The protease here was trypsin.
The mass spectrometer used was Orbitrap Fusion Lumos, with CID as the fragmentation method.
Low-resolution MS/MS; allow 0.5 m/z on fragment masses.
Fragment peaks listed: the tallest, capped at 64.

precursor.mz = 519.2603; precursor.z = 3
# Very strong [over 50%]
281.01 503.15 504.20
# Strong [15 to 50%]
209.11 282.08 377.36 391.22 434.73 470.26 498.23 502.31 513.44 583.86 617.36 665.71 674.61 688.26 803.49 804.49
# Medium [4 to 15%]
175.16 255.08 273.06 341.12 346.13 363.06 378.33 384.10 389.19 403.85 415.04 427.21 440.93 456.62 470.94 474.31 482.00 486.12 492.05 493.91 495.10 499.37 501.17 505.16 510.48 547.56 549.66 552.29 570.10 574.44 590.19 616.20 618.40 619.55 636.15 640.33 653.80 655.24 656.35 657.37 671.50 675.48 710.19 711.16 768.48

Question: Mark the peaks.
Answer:
175.16,y1
391.22,y3
617.36,y5
688.26,y6
803.49,y7
470.94,y8 2+
674.61,y11 2+
710.19,y12 2+
209.11,b2
503.15,b4
616.20,b5
377.36,b6 2+
434.73,b7 2+
470.26,b8 2+
574.44,b10-H2O 2+
513.44,parent-H2O 3+
618.40,y5 isotope
804.49,y7 isotope

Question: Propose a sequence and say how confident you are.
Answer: HAFM[Oxidation]IHDALLSER 99%